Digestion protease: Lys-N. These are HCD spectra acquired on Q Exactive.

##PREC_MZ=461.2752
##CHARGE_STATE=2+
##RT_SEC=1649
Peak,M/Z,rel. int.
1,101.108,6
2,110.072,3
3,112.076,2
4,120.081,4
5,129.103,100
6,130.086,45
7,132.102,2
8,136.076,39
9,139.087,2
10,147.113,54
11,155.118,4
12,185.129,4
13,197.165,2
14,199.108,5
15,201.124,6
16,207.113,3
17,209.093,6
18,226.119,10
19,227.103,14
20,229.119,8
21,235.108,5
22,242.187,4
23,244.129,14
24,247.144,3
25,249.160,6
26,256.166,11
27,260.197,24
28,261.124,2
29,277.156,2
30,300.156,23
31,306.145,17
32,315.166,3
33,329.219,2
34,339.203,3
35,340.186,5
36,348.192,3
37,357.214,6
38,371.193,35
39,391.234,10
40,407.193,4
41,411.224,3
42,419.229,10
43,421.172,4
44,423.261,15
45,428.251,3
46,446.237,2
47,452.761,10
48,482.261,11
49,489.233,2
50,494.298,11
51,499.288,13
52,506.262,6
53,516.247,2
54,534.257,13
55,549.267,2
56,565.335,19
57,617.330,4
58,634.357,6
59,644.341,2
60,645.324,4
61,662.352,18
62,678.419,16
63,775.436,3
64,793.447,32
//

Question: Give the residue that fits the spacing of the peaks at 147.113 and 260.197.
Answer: The separation is 113.084, consistent with leucine or isoleucine (L/I) at residue mass 113.084.

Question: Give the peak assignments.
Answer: 147.113 = y1 +K; 260.197 = y2 +I; 423.261 = y3 +Y; 494.298 = y4 +A; 565.335 = y5 +A; 678.419 = y6 +I; 793.447 = y7 +D; 244.129 = b2 +KD; 357.214 = b3 +I; 428.251 = b4 +A; 499.288 = b5 +A; 662.352 = b6 +Y; 775.436 = b7 +I; 129.103 = y1-18; 130.086 = y1-17; 242.187 = y2-18; 226.119 = b2-18; 227.103 = b2-17; 339.203 = b3-18; 340.186 = b3-17; 411.224 = b4-17; 482.261 = b5-17; 644.341 = b6-18; 645.324 = b6-17; 101.108 = a1; 329.219 = a3; 634.357 = a6; 452.761 = parent-17^2; 185.129 = internal IA; 201.124 = internal DI-28; 207.113 = internal AY-28; 229.119 = internal DI; 235.108 = internal AY; 249.160 = internal YI-28; 256.166 = internal IAA; 277.156 = internal YI; 300.156 = internal DIA; 306.145 = internal AAY; 348.192 = internal AYI; 371.193 = internal DIAA; 419.229 = internal IAAY; 136.076 = imm(Y)

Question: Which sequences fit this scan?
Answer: KDIAAYIK [99%]

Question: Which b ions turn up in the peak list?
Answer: b2, b3, b4, b5, b6 and b7.

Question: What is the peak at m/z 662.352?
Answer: Peak at m/z 662.352, assigned b6: the first 6 residues (KDIAAY), charge 1+.

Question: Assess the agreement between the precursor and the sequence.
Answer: Calculated m/z: 461.2738; error: +3.0 ppm.